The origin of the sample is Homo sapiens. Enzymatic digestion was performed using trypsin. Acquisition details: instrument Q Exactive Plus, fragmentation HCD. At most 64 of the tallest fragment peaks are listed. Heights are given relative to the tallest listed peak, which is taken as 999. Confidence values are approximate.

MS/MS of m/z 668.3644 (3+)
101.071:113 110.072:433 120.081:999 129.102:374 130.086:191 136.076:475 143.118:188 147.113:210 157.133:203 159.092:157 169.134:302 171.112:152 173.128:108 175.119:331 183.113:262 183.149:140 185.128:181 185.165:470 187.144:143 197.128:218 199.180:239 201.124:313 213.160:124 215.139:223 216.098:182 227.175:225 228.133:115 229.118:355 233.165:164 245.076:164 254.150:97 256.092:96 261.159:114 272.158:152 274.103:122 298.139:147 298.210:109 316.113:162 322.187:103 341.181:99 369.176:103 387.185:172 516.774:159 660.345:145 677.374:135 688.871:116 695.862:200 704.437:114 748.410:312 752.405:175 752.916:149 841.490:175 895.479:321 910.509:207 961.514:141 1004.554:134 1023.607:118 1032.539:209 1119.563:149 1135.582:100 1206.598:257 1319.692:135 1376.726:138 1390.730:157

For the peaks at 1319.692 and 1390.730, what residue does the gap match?
Difference 71.038, in line with alanine (A) (residue mass 71.037).

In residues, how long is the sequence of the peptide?
Number of residues: 18.

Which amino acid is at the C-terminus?
Arginine, written R.

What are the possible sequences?
LDSALLALSSHFAQVQFR, confident

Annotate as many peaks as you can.
mz,ion
120.081,immonium F
110.072,immonium H
229.118,b2
175.119,y1
895.479,y7
201.124,a2
748.410,y6
1206.598,y10
199.180,internal-LL-28
227.175,internal-LL
1032.539,y8
157.133,internal-AL-28
695.862,y12(2+)
185.128,internal-AL
752.405,y13(2+)
387.185,b4
516.774,y8(2+)
1390.730,y12
272.158,internal-SAL
1119.563,y9
298.139,b3-18
660.345,y11(2+)
677.374,y5
1319.692,y11
274.103,internal-DSA
228.133,internal-QV
101.071,immonium Q
298.210,internal-ALL
322.187,y2
369.176,b4-18
254.150,internal-SAL-18
256.092,internal-DSA-18